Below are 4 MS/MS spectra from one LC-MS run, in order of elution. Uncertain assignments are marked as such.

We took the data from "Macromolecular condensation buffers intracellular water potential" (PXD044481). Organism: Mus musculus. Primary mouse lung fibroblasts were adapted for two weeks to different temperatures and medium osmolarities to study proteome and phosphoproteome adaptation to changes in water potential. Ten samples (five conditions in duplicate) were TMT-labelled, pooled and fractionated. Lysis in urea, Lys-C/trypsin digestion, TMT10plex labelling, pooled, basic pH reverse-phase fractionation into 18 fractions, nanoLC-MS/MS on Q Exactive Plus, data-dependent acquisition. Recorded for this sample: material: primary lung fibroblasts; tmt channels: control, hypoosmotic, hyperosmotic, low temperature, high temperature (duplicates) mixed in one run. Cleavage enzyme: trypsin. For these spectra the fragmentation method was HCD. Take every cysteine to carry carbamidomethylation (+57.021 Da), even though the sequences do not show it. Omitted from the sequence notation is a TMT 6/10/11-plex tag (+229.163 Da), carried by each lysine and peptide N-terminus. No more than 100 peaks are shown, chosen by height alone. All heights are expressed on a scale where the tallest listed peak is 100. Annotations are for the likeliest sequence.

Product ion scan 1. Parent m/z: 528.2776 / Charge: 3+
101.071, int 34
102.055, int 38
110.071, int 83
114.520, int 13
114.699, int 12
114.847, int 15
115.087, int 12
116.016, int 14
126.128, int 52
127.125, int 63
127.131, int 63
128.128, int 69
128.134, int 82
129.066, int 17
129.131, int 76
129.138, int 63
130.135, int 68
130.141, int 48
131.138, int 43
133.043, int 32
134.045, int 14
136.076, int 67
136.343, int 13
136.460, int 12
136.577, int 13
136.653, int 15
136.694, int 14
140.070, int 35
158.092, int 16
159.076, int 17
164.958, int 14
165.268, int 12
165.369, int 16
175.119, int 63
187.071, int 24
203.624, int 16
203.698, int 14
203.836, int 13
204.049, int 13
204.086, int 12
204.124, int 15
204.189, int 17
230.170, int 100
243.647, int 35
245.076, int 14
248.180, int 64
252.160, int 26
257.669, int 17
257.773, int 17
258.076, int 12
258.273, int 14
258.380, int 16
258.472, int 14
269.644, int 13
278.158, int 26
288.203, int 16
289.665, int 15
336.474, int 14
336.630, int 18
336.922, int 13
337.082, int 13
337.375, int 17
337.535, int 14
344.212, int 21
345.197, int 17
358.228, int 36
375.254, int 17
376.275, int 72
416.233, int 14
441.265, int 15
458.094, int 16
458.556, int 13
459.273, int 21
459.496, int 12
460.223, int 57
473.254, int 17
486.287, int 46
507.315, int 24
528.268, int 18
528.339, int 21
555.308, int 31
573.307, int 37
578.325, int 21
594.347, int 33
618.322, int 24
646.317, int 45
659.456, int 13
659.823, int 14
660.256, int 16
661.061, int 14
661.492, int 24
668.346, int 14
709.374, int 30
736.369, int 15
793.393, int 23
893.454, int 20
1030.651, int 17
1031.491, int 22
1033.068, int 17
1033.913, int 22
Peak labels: imm(Q) 101.07; reporter ion 126.13; reporter ion 127.13; reporter ion 127.13; reporter ion 128.13; reporter ion 128.13; reporter ion 129.13; reporter ion 129.14; reporter ion 130.14; reporter ion 130.14; reporter ion 131.14; imm(C(cam)) 133.04; whole tag 230.17; b1 358.23; y1 376.28; b2 486.29; y2 507.32; y3 594.35; a3 618.32; b3 646.32; y4 709.37
Putative peptide: QQCVQDSMK selected as M+1 (99%)

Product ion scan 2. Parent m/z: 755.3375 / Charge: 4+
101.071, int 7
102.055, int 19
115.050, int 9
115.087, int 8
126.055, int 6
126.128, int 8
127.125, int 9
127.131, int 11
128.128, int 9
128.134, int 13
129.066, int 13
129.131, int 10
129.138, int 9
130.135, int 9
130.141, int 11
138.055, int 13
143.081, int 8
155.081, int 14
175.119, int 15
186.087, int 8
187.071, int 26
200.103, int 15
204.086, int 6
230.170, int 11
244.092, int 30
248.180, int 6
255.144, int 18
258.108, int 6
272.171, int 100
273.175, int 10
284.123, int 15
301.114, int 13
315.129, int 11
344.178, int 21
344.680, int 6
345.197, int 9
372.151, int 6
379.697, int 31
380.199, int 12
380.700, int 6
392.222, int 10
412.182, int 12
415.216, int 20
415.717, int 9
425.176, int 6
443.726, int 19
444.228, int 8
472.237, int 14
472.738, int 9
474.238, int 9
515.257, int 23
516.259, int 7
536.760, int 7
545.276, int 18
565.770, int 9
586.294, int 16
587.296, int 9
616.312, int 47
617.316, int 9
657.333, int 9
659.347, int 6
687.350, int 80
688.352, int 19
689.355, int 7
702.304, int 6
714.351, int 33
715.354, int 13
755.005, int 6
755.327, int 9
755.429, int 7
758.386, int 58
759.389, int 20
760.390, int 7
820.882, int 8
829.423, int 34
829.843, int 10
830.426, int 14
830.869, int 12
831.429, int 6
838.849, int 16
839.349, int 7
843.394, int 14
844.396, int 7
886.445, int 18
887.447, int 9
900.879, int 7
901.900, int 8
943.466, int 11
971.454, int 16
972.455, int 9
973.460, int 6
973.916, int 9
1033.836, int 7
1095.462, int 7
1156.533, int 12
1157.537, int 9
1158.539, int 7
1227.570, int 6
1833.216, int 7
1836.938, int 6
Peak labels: imm(Q) 101.07; imm(E) 102.06; int(GG) 115.05; int(AA-CO) 115.09; reporter ion 126.13; reporter ion 127.13; reporter ion 127.13; reporter ion 128.13; reporter ion 128.13; int(AG) 129.07; reporter ion 129.13; reporter ion 129.14; reporter ion 130.14; reporter ion 130.14; int(AA) 143.08; int(PG) 155.08; y1 175.12; int(AGG) 186.09; int(GE) 187.07; int(QA) 200.10; whole tag 230.17; int(GGE) 244.09; y2-NH3 255.14; int(EGA) 258.11; y2 272.17; y2 isotope 273.18; int(GEP) 284.12; int(GGEG) 301.11; int(AGGE) 315.13; b1 345.20; b2 474.24; y5 515.26; y5 isotope 516.26; b3 545.28; y6 586.29; y6 isotope 587.30; b4 616.31; b4 isotope 617.32; y7 657.33; b5 687.35; b5 isotope 688.35; b5 2nd isotope 689.36; y8 714.35; y8 isotope 715.35; b6 758.39; b6 isotope 759.39; b6 2nd isotope 760.39; b7 829.42; y19-H2O^2 829.84; b7 isotope 830.43; b7 2nd isotope 831.43; y19^2 838.85; y19^2 isotope 839.35; y9 843.39; y9 isotope 844.40; b8 886.45; b8 isotope 887.45; y21-H2O^2 900.88; b9 943.47; y11 971.45; y11 isotope 972.46; y11 2nd isotope 973.46; y23^2 973.92; y26^2 1095.46; y14 1156.53; y14 isotope 1157.54; y14 2nd isotope 1158.54; y15 1227.57
Putative peptide: DEAAAAAGGEGAAAPGEQAGGAGAEGAAGGEPR + a calcium ion in place of two protons (+37.947 Da) (site open) (90%)

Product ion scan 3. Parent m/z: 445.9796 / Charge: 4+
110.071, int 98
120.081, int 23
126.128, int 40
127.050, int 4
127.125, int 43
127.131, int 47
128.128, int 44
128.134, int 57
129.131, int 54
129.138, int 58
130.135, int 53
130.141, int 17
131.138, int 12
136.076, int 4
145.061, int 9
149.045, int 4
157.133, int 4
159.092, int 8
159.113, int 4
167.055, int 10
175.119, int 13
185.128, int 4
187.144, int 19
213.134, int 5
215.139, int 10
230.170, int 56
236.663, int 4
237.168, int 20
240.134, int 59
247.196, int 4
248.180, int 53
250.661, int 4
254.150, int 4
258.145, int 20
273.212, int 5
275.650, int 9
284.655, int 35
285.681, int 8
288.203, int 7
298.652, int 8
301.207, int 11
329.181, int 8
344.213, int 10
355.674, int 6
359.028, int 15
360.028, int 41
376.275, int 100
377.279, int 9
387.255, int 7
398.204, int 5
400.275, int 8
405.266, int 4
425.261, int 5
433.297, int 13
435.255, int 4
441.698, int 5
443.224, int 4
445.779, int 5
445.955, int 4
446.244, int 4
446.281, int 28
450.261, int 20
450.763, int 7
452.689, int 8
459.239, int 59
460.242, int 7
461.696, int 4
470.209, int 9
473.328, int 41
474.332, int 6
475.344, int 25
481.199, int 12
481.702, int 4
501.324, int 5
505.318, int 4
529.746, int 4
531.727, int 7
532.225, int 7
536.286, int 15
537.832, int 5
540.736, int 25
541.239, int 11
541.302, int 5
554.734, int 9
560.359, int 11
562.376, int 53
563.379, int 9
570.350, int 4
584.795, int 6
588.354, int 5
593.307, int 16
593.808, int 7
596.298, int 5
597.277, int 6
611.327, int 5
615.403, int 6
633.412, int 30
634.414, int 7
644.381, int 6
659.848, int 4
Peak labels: imm(H) 110.07; imm(F) 120.08; reporter ion 126.13; reporter ion 127.13; reporter ion 127.13; reporter ion 128.13; reporter ion 128.13; reporter ion 129.13; reporter ion 129.14; reporter ion 130.14; reporter ion 130.14; reporter ion 131.14; whole tag 230.17; y2^2 237.17; b3^2 298.65; b1 344.21; b4^2 355.67; y1 376.28; y1 isotope 377.28; b6^2 452.69; b2 459.24; b2 isotope 460.24; y2 473.33; y2 isotope 474.33; b7^2 481.20; b7^2 isotope 481.70; y8^2 536.29; b8^2 554.73; y3 560.36; y9-NH3^2 584.80; y9^2 593.31; y9^2 isotope 593.81; b3 596.30
Putative peptide: NDHNGDGFISPK plus a sodium ion in place of a proton (+21.982 Da), site not determined (90%)

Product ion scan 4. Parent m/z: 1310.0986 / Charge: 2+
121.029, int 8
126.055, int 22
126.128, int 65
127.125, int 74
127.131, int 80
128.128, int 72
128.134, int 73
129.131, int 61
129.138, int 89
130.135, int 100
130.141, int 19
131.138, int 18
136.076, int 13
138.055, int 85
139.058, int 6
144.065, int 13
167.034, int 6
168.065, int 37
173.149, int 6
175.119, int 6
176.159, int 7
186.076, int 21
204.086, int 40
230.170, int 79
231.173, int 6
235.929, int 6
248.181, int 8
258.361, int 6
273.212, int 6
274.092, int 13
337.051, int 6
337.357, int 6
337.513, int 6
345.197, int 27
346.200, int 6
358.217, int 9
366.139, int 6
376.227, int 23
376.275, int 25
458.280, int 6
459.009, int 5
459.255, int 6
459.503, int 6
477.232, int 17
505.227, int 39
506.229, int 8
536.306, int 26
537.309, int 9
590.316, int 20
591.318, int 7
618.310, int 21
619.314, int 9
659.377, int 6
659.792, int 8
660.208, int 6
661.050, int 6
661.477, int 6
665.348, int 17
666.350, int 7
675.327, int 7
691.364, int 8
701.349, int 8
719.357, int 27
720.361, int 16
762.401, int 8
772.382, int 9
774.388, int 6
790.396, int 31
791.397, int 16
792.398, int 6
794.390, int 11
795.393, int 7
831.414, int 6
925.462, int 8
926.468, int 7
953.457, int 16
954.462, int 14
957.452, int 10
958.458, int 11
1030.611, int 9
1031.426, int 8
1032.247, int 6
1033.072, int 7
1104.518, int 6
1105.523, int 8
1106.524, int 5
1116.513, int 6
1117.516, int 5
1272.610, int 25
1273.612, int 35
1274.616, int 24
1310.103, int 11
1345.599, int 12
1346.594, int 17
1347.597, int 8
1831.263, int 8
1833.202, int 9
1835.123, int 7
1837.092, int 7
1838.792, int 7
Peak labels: reporter ion 126.13; reporter ion 127.13; reporter ion 127.13; reporter ion 128.13; reporter ion 128.13; reporter ion 129.13; reporter ion 129.14; reporter ion 130.14; reporter ion 130.14; reporter ion 131.14; imm(Y) 136.08; whole tag 230.17; whole tag isotope 231.17; b1 345.20; b1 isotope 346.20; y1 376.28; a2 477.23; b2 505.23; b2 isotope 506.23; y2 536.31; y2 isotope 537.31; a3 590.32; a3 isotope 591.32; b3 618.31; b3 isotope 619.31; y3 665.35; y3 isotope 666.35; a4 691.36; b4-H2O 701.35; b4 719.36; b4 isotope 720.36; a5 762.40; b5-H2O 772.38; b5 790.40; b5 isotope 791.40; b5 2nd isotope 792.40; y4 794.39; y4 isotope 795.39; a6 925.46; a6 isotope 926.47; b6 953.46; b6 isotope 954.46; y5 957.45; y5 isotope 958.46; y6 1104.52; y6 isotope 1105.52; y6 2nd isotope 1106.52; b7 1116.51; b7 isotope 1117.52; y8 1272.61; y8 isotope 1273.61; y8 2nd isotope 1274.62
Putative peptide: DCLTAYYN(deam)DPAFYEECK selected as M+1 (70%); or DCLTAYYNDPAFYEECK selected as M+2 (20%)
Deamidation and a 13C precursor both add about 1 Da.